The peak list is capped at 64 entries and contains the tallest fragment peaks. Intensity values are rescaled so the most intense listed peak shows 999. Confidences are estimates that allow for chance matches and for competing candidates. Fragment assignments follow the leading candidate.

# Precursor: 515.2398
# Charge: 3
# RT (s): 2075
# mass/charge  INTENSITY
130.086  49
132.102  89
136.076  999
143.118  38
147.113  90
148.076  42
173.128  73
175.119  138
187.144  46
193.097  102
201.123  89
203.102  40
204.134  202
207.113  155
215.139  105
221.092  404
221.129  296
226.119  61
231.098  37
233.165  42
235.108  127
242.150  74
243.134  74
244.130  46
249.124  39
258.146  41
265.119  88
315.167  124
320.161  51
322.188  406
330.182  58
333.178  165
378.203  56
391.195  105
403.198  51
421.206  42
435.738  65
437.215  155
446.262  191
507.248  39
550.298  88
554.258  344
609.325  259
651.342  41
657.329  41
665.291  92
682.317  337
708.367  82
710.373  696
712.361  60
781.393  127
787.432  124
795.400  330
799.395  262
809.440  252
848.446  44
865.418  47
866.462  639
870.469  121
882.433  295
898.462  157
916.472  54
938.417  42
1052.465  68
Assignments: 175.12 (y1 +R), 322.19 (y2 +F), 437.22 (y3 +D), 550.30 (y4 +I), 651.34 (y5 +T), 708.37 (y6 +G), 938.42 (y8 +DD), 1052.47 (y9 +N), 249.12 (b2 +TF), 554.26 (b10^2), 403.20 (y7-18^2), 221.13 (a2)
Putative peptide: TFDKNDDGTIDFR - 0.99
Modifications: none
Chemical formula: C66H98N18O25
Calculated mass: 1542.6951 Da
Explained intensity: 18%
Bond coverage: 9 of 12
Measured neutral mass: 1542.698 Da

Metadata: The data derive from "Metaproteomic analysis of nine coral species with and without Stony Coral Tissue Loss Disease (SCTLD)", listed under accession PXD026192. Coral skeleton with tissue was lysed in 5% SDS by brushing and tip sonication, then reduced (DTT), alkylated (CAA) and trypsin-digested on micro S-traps; label-free bottom-up LC-MS/MS on an Orbitrap Fusion Lumos. Recorded for this sample: organism: Pseudodiploria clivosa; material: coral nubbin (tissue with skeleton). Proteins were subjected to digestion with trypsin. The data come from Orbitrap Fusion Lumos.